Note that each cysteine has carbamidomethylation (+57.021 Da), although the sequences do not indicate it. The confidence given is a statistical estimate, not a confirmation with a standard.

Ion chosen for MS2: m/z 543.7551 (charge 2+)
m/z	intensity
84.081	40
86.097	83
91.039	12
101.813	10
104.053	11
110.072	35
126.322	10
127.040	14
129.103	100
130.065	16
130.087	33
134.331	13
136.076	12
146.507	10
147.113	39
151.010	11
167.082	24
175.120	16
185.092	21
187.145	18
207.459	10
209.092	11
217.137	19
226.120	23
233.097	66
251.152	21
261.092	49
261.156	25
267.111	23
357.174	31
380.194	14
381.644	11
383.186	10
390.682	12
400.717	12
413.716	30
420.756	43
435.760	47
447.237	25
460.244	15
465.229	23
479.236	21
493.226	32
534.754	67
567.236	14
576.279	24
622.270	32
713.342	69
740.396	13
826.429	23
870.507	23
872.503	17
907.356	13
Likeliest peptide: EMIHEWNK (99%)
Monoisotopic mass: 1085.4964 Da
Error: -0.7 ppm
Intensity explained: 65%
Bond coverage: 7 of 7
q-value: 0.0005
Order taken from the database: none
Interpreted peaks:
ion	m/z
y1	147.113
y2	261.156
y3	447.237
y4	576.279
y5	713.342
y5++	357.174
y6	826.429
y6++	413.716
y7++	479.236
b2	261.092
y1-H2O	129.103
y1-NH3	130.087
b4-H2O	493.226
b5-H2O	622.270
a2	233.097
precursor-H2O++	534.754
int. IH	251.152
int. HE	267.111
int. IHE	380.194
int. HEWN	567.236
K-NH3 immonium	84.081
L/I immonium	86.097
M immonium	104.053
H immonium	110.072

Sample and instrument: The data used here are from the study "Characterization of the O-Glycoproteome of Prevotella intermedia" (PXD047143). Sample: Prevotella intermedia ATCC 25611 = DSM 20706. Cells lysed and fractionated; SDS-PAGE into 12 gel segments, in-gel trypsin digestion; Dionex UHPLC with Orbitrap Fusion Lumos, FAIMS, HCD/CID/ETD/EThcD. Digestion: trypsin. The instrument was Orbitrap Fusion Lumos.